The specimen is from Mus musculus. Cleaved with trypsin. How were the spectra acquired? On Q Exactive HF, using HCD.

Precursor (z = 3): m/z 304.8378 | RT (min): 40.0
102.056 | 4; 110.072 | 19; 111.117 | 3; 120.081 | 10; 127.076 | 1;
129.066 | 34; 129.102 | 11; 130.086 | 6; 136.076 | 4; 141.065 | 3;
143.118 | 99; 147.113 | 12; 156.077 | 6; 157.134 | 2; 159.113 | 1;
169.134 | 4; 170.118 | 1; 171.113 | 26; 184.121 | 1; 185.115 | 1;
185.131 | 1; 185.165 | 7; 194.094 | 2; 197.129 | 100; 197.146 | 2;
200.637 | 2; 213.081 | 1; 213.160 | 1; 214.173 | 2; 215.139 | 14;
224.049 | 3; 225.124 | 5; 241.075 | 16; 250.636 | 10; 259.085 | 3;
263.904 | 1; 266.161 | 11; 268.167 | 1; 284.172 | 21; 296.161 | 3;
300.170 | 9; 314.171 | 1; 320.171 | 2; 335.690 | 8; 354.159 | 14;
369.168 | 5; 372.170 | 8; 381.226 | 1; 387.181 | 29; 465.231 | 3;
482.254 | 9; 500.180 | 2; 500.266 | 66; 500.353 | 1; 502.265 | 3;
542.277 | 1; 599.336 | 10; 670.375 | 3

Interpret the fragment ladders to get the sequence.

The precursor has m/z 304.8378 and charge 3+, which gives a neutral mass of 911.492 Da.

In the y series, reading runs from the C-terminus and begins at water plus a proton (19.018):
y1 147.113: +128.095 = K
y2 284.172: +137.059 = H
y3 387.181: +103.009 = C
y4 500.266: +113.085 = L/I
y5 599.336: +99.070 = V
y6 670.375: +71.039 = A
Going from the last y ion to the whole peptide (MH+): 242.12 = maybe E + L/I, or K + N; order not shown

Reading, N- to C-terminus: [gap 242.12]AVLCHK (unresolved stretches are given as masses). I and L are not distinguished.

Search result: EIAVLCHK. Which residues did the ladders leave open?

The gap of 242.12 is EI, calculated 242.127.
The whole peptide comes to 911.490 Da, against 911.492 measured.

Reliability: high, 99%
Marked peaks:
a1 102.056
Imm-H 110.072
y1-H2O 129.102
y1-NH3 130.086
y1 147.113
y3(2+) 194.094
a2 215.139
b2-H2O 225.124
y4(2+) 250.636
y2-H2O 266.161
y2 284.172
b3-H2O 296.161
y5(2+) 300.170
b3 314.171
y6(2+) 335.690
int. LCH 354.159
y3-H2O 369.168
y3 387.181
y4-H2O 482.254
y4 500.266
y5 599.336
y6 670.375